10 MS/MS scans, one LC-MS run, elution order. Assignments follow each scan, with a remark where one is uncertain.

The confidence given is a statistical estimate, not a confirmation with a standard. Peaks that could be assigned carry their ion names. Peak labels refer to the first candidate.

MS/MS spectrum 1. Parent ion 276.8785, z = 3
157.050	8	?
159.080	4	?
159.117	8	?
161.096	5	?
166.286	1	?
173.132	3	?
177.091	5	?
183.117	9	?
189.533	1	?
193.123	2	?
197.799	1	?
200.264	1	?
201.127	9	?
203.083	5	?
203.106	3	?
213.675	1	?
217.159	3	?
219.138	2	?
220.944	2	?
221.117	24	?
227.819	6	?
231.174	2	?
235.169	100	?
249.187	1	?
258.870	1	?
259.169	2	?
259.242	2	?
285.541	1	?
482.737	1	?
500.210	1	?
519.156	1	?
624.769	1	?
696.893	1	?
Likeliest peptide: unidentified

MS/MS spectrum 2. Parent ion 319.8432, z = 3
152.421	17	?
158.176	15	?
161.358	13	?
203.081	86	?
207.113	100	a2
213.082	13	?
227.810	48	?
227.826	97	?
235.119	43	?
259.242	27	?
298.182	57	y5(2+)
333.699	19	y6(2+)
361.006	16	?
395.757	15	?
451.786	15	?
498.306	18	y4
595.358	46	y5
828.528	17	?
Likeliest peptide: SFGAPHITK (prob. 90%)
Modified residues: none
Molecular formula: C44H68N12O12
Bonds covered: 3 of 8

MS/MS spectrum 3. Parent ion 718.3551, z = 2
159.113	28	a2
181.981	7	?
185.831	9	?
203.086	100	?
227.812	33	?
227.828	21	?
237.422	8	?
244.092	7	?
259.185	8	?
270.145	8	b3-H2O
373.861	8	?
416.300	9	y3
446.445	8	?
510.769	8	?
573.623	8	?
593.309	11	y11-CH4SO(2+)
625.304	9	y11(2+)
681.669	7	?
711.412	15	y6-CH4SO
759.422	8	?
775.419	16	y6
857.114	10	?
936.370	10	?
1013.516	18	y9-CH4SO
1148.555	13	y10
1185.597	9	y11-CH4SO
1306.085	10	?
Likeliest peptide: SVTAGMNPM(ox)DLKR (prob. 50%); alternatively SVTAGM(ox)NPMDLKR (prob. 40%)
Too few site-determining ions to place the modification firmly.

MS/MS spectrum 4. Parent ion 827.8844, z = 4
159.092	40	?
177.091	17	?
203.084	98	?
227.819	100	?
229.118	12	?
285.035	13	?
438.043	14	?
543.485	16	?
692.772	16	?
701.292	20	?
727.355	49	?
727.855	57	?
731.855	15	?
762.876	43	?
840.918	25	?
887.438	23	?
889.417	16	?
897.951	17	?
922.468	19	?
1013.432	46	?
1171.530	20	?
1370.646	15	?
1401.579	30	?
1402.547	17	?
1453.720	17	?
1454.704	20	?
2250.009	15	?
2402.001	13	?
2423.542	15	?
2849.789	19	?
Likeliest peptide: unknown

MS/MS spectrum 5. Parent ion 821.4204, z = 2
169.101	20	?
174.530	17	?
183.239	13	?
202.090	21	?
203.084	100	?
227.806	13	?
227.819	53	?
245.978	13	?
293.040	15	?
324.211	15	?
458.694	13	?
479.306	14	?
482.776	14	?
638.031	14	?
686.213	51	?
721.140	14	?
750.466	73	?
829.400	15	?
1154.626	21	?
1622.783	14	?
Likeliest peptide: unidentified

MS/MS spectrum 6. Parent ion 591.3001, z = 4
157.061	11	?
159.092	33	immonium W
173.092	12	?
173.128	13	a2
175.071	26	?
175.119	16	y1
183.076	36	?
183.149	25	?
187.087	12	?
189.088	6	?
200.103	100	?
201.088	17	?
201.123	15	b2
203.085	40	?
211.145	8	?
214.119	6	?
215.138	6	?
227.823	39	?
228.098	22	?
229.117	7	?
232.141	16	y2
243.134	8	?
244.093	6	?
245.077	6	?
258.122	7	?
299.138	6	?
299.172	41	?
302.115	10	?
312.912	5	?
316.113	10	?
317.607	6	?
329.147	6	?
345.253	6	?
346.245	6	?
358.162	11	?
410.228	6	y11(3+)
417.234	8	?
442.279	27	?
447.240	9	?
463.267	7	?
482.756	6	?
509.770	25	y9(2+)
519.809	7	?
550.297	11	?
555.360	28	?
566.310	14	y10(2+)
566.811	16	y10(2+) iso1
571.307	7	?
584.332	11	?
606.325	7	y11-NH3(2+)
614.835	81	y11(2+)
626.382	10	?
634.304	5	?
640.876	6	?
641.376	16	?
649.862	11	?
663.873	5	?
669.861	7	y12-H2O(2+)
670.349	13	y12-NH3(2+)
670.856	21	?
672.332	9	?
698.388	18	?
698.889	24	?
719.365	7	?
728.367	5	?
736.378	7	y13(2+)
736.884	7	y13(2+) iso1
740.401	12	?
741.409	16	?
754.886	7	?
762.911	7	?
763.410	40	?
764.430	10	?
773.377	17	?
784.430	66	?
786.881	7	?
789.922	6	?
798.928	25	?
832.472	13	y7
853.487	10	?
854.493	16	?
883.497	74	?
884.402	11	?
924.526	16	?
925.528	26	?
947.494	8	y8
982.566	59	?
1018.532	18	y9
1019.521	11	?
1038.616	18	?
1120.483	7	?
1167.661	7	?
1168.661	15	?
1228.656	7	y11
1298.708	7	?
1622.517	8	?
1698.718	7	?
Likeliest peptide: LSTQGFAWDQPIADNKTKEGR (prob. 90%)
Modified residues: none
Molecular formula: C103H160N30O34
Bonds covered: 9 of 20

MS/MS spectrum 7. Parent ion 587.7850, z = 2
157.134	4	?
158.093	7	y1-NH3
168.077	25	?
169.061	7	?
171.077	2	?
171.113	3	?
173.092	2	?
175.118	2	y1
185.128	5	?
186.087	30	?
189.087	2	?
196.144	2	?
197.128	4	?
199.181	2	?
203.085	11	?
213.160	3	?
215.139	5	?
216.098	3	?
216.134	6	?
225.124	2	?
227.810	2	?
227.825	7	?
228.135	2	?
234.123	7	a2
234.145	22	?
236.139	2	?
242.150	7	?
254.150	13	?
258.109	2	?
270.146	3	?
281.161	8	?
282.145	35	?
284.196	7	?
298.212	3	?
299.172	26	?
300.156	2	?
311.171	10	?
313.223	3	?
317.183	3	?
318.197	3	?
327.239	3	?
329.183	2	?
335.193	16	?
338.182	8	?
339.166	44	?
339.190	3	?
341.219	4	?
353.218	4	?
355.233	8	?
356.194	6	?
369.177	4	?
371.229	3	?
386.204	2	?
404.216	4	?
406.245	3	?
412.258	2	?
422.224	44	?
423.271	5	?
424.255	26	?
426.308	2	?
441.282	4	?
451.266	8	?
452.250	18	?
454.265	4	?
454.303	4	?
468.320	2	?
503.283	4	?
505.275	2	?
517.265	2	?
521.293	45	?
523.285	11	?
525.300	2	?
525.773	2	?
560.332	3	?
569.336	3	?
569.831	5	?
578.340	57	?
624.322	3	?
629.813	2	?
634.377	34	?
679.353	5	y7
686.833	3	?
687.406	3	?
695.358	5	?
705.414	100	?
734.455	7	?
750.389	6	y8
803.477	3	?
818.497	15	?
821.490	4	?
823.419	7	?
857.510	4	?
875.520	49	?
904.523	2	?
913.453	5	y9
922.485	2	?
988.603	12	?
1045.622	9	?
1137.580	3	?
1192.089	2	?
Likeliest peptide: NFYAGGFGSVR (prob. 30%)
Further peaks fit a co-eluting peptide: QGLGIAIVSTSK/2 at m/z 587.35, with b2 186.087, y2 234.145, b3 299.172, y3 335.193, b4 356.194, y4 422.224, y5 521.293, y6 634.377, y7 705.414, y8 818.497, y9 875.520, y10 988.603, y11 1045.622

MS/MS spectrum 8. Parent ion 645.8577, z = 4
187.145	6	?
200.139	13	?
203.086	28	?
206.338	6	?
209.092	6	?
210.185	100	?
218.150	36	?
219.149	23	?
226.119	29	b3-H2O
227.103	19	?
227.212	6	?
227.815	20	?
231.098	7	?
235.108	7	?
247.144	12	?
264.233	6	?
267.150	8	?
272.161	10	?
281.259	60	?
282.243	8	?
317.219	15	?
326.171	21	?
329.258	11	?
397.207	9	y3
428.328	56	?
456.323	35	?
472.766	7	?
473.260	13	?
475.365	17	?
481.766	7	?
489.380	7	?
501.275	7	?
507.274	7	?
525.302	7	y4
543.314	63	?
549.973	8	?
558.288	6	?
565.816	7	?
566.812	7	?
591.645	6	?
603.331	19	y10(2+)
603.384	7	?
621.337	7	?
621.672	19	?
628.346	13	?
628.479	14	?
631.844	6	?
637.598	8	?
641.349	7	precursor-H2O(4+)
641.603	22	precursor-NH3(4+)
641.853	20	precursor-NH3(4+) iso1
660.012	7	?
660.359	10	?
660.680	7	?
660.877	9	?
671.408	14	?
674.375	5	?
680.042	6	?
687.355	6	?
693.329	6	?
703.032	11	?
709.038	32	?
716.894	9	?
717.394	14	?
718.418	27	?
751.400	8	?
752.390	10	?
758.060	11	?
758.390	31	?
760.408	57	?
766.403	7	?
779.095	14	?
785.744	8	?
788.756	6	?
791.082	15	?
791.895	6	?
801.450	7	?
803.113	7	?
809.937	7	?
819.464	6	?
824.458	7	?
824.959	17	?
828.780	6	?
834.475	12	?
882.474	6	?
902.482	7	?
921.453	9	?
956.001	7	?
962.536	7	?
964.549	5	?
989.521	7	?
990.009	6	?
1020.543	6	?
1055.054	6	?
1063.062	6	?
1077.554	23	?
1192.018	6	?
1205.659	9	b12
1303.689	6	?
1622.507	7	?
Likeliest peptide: SGVLM(ox)IVFASLAGIIYGLAYKYSK (prob. 45%)

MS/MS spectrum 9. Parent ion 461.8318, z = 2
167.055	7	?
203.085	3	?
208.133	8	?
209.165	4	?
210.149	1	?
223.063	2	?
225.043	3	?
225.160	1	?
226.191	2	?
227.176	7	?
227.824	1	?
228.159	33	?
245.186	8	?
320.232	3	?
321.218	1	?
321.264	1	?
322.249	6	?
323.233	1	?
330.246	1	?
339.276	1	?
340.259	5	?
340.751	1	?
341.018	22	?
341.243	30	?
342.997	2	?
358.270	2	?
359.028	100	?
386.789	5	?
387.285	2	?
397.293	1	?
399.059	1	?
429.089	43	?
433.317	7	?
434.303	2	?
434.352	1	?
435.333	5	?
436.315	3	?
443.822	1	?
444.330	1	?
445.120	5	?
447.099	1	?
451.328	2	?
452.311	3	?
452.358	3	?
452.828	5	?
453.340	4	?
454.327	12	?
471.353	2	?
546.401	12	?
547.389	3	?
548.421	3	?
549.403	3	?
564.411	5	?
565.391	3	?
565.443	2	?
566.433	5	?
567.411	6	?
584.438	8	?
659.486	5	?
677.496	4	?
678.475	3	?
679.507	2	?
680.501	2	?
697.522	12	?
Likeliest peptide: no confident match

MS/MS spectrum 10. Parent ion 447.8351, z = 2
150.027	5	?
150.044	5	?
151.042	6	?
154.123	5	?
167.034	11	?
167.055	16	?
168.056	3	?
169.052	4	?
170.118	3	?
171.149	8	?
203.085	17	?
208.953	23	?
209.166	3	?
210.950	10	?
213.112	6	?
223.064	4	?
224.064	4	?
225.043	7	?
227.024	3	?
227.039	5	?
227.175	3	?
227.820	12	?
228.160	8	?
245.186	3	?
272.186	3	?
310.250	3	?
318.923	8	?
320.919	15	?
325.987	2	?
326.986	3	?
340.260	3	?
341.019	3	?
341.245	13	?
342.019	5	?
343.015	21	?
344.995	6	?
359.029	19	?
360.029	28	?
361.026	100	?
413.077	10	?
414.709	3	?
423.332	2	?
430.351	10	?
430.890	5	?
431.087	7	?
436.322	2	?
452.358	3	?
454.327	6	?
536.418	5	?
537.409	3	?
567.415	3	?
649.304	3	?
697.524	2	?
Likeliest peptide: no confident match

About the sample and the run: The peptides result from digestion with trypsin. Measured on Orbitrap Exploris 240.